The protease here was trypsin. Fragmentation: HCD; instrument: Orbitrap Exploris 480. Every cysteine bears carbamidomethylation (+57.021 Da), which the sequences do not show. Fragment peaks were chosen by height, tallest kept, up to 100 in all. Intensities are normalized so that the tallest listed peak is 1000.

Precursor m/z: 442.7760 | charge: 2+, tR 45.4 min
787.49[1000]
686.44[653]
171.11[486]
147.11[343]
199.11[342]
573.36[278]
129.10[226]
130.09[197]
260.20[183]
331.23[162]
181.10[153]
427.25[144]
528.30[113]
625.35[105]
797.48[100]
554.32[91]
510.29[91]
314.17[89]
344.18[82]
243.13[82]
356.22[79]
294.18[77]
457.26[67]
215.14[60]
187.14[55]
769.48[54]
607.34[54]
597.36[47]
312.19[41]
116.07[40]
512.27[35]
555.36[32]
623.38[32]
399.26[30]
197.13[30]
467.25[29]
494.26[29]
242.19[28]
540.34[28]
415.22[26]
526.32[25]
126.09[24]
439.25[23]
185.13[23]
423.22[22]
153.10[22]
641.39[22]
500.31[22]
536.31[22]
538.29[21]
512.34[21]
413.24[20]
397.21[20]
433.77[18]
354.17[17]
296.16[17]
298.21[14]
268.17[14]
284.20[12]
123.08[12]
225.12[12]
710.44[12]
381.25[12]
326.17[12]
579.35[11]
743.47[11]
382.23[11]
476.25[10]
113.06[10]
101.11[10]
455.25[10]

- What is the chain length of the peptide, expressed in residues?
  It contains 8 residues.

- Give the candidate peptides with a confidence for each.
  {"ELATPLLK": 0.90}

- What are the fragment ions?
  147.11 [y1], 260.20 [y2], 243.13 [b2], 314.17 [b3], 415.22 [b4], 512.27 [b5], 625.35 [b6], 129.10 [y1-H2O], 130.09 [y1-NH3], 242.19 [y2-H2O], 225.12 [b2-H2O], 296.16 [b3-H2O], 397.21 [b4-H2O], 494.26 [b5-H2O], 607.34 [b6-H2O], 215.14 [a2], 597.36 [a6], 433.77 [parent-H2O++], 294.18 [internal TPL-H2O], 312.19 [internal TPL], 101.11 [imm(K)]

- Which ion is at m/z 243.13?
  m/z 243.13 is assigned as b2, that is, the first 2 residues (EL), charge 1+.

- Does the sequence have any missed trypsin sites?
  No.

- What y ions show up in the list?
  y1 and y2.

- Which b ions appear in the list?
  b2, b3, b4, b5 and b6.